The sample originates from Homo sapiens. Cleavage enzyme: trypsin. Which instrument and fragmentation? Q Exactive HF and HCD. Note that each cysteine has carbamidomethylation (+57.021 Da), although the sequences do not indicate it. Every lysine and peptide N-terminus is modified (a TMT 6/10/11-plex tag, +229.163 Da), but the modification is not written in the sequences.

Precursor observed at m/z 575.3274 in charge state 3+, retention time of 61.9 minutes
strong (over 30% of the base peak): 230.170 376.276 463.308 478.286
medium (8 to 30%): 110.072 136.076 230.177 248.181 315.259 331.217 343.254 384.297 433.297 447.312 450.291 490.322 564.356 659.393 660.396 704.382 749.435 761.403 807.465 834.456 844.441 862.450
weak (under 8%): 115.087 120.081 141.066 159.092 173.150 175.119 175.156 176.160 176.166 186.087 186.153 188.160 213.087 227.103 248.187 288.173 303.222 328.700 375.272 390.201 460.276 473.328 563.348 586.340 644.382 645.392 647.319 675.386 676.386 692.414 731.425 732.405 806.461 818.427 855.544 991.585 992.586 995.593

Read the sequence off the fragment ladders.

In neutral form, the 3+ precursor at m/z 575.3274 has a mass of 1722.960 Da.

y series, read from the C-terminus, starting from water plus a proton (19.018):
y1 376.276: +357.258 = K(+229.16)
y2 463.308: +87.032 = S
y3 564.356: +101.048 = T
y4 692.414: +128.058 = Q
y5 749.435: +57.021 = G
Last y ion to whole peptide (MH+): 974.53 = an unread stretch

Starting from a proton (1.007), the b series reads from the N-terminus:
b1 331.217: +330.210 = T with the terminal +229.16
b2 478.286: +147.069 = F
b4 704.382: +226.096 = a gap that could be E + P
b5 761.403: +57.021 = G
b6 862.450: +101.047 = T

Across the two ladders, b 862.450 to the complement of y 749.435: 113.09 = L/I

That gives TF<gap 226.096>GTLGQTSK; these steps do not settle the rest. Each L may be isoleucine.

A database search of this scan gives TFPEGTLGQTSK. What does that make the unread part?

Gap 226.096 -> PE (226.095)
The whole peptide comes to 1722.956 Da, against 1722.960 measured.

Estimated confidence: almost certain, 99%
Fragment assignments: 376.28 y1 +K, 463.31 y2 +S, 564.36 y3 +T, 692.41 y4 +Q, 749.44 y5 +G, 331.22 b1 +T, 478.29 b2 +F, 704.38 b4 +PE, 761.40 b5 +G, 862.45 b6 +T, 675.39 y4-NH3, 731.43 y5-H2O, 732.41 y5-NH3, 460.28 b2-H2O, 844.44 b6-H2O, 303.22 a1, 450.29 a2, 676.39 a4, 834.46 a6, 120.08 imm(F), 230.17 whole tag